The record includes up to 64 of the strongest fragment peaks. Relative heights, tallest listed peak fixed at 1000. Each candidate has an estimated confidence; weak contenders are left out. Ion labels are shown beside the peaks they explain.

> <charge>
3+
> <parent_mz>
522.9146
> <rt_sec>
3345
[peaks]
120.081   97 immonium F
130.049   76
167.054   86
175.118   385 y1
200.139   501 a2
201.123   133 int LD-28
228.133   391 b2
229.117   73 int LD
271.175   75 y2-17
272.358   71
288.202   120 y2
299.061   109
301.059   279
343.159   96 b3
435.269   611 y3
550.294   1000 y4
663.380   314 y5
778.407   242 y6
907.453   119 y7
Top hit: NLDSTEEDLDFLR 99%
Mass error: +0.7 ppm
Intensity explained: 87%
Stretches of unproven order: N1-L2, S4-E6

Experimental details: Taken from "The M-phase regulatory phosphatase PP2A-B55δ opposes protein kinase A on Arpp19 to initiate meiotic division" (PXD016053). Sample origin: Xenopus laevis. Proteins trypsin-digested overnight, desalted on ZipTip C18; nanoLC (50 cm PepMap C18, 98 min gradient) on Q Exactive Plus, full scan 70,000 resolution, HCD Top20 data-dependent MS/MS. The digesting enzyme was trypsin. Measurements were performed with Q Exactive Plus as the instrument.